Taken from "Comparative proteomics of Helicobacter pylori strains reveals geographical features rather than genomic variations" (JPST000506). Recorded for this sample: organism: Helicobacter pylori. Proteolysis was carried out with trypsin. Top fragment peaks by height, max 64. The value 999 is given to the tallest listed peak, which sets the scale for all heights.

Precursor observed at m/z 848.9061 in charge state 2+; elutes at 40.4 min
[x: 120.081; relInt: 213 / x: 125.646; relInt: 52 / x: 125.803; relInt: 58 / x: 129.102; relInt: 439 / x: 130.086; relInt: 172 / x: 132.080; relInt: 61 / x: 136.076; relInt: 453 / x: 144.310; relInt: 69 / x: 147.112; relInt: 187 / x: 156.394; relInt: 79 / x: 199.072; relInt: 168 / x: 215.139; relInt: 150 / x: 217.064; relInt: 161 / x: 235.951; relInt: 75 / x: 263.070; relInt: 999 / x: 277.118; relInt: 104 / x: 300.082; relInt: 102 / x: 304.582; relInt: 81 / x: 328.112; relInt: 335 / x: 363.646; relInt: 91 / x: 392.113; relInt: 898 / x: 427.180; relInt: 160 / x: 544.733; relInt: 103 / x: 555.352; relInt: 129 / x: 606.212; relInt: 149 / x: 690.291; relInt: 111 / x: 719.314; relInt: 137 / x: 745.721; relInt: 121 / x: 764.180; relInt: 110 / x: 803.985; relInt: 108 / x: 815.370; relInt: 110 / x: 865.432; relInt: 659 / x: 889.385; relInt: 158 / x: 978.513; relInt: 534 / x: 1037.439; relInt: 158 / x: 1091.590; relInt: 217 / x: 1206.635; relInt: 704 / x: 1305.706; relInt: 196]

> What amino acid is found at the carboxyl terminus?
Lysine, symbol K.

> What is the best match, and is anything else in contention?
M[Oxidation]DEVDLIFEEEAIK
How sure: near certain, 99%

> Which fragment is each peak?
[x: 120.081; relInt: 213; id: imm. F / x: 125.646; relInt: 52; id: unassigned / x: 125.803; relInt: 58; id: unassigned / x: 129.102; relInt: 439; id: y1-H2O / x: 130.086; relInt: 172; id: y1-NH3 / x: 132.080; relInt: 61; id: unassigned / x: 136.076; relInt: 453; id: unassigned / x: 144.310; relInt: 69; id: unassigned / x: 147.112; relInt: 187; id: y1 / x: 156.394; relInt: 79; id: unassigned / x: 199.072; relInt: 168; id: b2-CH4SO / x: 215.139; relInt: 150; id: unassigned / x: 217.064; relInt: 161; id: unassigned / x: 235.951; relInt: 75; id: unassigned / x: 263.070; relInt: 999; id: b2 / x: 277.118; relInt: 104; id: internal-FE / x: 300.082; relInt: 102; id: unassigned / x: 304.582; relInt: 81; id: unassigned / x: 328.112; relInt: 335; id: b3-CH4SO / x: 363.646; relInt: 91; id: unassigned / x: 392.113; relInt: 898; id: b3 / x: 427.180; relInt: 160; id: b4-CH4SO / x: 544.733; relInt: 103; id: unassigned / x: 555.352; relInt: 129; id: unassigned / x: 606.212; relInt: 149; id: b5 / x: 690.291; relInt: 111; id: unassigned / x: 719.314; relInt: 137; id: unassigned / x: 745.721; relInt: 121; id: unassigned / x: 764.180; relInt: 110; id: unassigned / x: 803.985; relInt: 108; id: unassigned / x: 815.370; relInt: 110; id: unassigned / x: 865.432; relInt: 659; id: y7 / x: 889.385; relInt: 158; id: unassigned / x: 978.513; relInt: 534; id: y8 / x: 1037.439; relInt: 158; id: unassigned / x: 1091.590; relInt: 217; id: y9 / x: 1206.635; relInt: 704; id: y10 / x: 1305.706; relInt: 196; id: y11]